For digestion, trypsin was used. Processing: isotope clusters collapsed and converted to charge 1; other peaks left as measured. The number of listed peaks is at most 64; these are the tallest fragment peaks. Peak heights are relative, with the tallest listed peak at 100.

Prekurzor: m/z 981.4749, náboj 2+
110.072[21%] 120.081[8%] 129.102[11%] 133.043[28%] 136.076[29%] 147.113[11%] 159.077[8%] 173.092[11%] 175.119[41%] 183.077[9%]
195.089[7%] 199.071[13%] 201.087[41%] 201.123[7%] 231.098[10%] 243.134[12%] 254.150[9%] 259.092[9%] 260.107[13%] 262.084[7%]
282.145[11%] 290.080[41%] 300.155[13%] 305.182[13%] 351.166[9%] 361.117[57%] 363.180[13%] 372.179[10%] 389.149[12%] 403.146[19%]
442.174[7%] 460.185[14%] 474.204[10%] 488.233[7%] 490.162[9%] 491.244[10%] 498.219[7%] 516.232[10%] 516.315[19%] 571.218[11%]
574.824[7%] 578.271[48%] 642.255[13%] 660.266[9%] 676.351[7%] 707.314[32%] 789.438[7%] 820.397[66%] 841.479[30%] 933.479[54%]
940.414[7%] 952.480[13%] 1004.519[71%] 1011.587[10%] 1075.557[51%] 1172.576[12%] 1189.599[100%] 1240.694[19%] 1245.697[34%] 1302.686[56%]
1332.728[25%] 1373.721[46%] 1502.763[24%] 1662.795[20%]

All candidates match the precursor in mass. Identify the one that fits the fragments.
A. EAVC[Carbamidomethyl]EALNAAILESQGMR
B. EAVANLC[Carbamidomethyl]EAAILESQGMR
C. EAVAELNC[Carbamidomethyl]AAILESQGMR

EAVC[Carbamidomethyl]EALNAAILESQGMR, labeled A.

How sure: 99%
Peak labels:
133.043,Imm-C(cam)
173.092,a2+
175.119,y1+
183.077,b2-H2O+
201.087,b2+
243.134,LE internal
260.107,VC[Carbamidomethyl] internal
262.084,C[Carbamidomethyl]E-CO internal
282.145,b3-H2O+
290.080,C[Carbamidomethyl]E internal
300.155,b3+
361.117,C[Carbamidomethyl]EA internal
363.180,y3+
389.149,VC[Carbamidomethyl]E internal
442.174,b4-H2O+
460.185,b4+
474.204,C[Carbamidomethyl]EAL internal
491.244,y4+
571.218,b5-H2O+
578.271,y5+
642.255,b6-H2O+
660.266,b6+
707.314,y6+
820.397,y7+
933.479,y8+
940.414,b9-H2O+
1004.519,y9+
1075.557,y10+
1172.576,y11-NH3+
1189.599,y11+
1302.686,y12+
1373.721,y13+
1502.763,y14+
1662.795,y15+